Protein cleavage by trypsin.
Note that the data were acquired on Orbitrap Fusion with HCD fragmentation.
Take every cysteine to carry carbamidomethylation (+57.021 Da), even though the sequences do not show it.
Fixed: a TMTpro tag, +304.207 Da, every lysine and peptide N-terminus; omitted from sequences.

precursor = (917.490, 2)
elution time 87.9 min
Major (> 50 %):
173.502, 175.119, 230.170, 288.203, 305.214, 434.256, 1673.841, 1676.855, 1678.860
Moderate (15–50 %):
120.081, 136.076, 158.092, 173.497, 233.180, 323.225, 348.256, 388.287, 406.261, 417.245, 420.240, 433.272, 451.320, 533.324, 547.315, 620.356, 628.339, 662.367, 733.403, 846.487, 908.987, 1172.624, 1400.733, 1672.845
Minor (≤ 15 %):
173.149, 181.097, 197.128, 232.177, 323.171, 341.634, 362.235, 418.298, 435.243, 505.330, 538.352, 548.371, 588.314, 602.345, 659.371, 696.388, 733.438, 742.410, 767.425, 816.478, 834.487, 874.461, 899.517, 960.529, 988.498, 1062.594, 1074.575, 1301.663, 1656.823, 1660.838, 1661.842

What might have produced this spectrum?
EVEALNNTLEELR
Match confidence: 0.90

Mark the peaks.
y1 175.119
b1 434.256
intact tag 305.214
y2 288.203
b2 533.324
b3 662.367
b4 733.403
y10 1172.624
y12 1400.733
y3 417.245
b5 846.487
y1-NH3 158.092
a1 406.261
precursor-NH3²⁺ 908.987
y7 874.461
y8 988.498
y11 1301.663
a2 505.330
y6-H2O 742.410
y5 659.371
b7 1074.575
b6 960.529

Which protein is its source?
Family with sequence similarity 184, member A (Fam184a, A0A8I5ZS46), residues 229 to 241; the same sequence is also encoded elsewhere (other genes: 1).